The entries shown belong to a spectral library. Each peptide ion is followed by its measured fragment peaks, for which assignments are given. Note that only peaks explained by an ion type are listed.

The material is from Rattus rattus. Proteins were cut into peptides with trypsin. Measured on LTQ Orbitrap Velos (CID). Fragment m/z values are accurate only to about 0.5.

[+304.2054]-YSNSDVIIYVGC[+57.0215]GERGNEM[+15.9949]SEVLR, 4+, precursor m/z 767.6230
• 805.7  1.00 "y_14(2+)"
• 936.8  0.54 "y_16(2+)"
• 680.7  0.42 "b_9(2+)"
• 599.0  0.39 "b_8(2+)"
• 855.3  0.35 "y_15(2+)"
• 993.3  0.30 "y_17(2+)"
• 970.5  0.27 "b_6"
• 1083.6  0.26 "b_7"
• 542.3  0.21 "b_7(2+)"
• 777.2  0.16 "y_13(2+)"
• 697.1  0.14 "y_12(2+)"
• 1196.7  0.13 "b_8"
• 871.5  0.13 "b_5"
• 1084.6  0.13 "b_7 isotope"
• 729.9  0.12 "b_10(2+)"
• 1050.6  0.10 "y_9"
• 1049.9  0.10 "y_18(2+)"
• 971.5  0.09 "b_6 isotope"
• 1009.8  0.08 "b_15(2+)"
• 1197.6  0.06 "b_8 isotope"
• 468.4  0.06 "b_1"
• 872.5  0.05 "b_5 isotope"
• 387.4  0.04 "y_3"
• 879.5  0.04 "y_7"
Assignment confidence: 99%

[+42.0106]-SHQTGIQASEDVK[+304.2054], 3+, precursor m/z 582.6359
• 451.4  1.00 "y_1"
• 665.5  0.34 "y_3"
• 794.5  0.30 "y_4"
• 648.5  0.28 "b_12(2+)"
• 865.5  0.21 "b_8"
• 598.9  0.21 "b_11(2+)"
• 433.4  0.20 "b_8(2+)"
• 550.4  0.17 "y_2"
• 1196.5  0.15 "b_11"
• 398.0  0.13 "b_7(2+) or y_4(2+)"
• 452.4  0.11 "y_1 isotope"
• 589.9  0.10 "b_11-18(2+)"
• 476.9  0.09 "y_6(2+) or b_9(2+)"
• 795.5  0.09 "y_4 isotope"
• 1197.6  0.07 "b_11 isotope"
• 881.6  0.07 "y_5"
• 866.5  0.04 "b_8 isotope"
• 551.5  0.04 "y_2 isotope"
• 535.4  0.02 "b_5-18"
• 395.2  0.02 "b_3"
Assignment confidence: 99%

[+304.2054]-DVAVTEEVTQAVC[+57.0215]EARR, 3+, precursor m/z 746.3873
• 909.8  1.00 "y_16(2+)"
• 420.4  0.49 "b_1"
• 1048.7  0.33 "b_7"
• 860.3  0.33 "y_15(2+)"
• 689.6  0.31 "b_4"
• 590.4  0.21 "b_3"
• 1049.7  0.19 "b_7 isotope"
• 595.6  0.18 "y_10(2+)"
• 844.6  0.16 "y_7-17"
• 674.4  0.15 "y_5-17"
• 824.7  0.14 "y_14(2+)"
• 1032.0  0.13 "b_16(2+)"
• 519.4  0.13 "b_2"
• 1073.6  0.11 "y_9-17"
• 919.6  0.11 "b_6"
• 659.8  0.09 "y_11(2+)"
• 845.6  0.07 "y_7-17 isotope"
• 690.5  0.06 "b_4 isotope"
• 421.4  0.06 "b_1 isotope"
• 972.6  0.06 "y_8-17"
• 1147.7  0.05 "b_8"
• 675.4  0.05 "y_5-17 isotope"
• 591.5  0.05 "b_3 isotope"
• 1074.6  0.05 "y_9-17 isotope"
Assignment confidence: 99%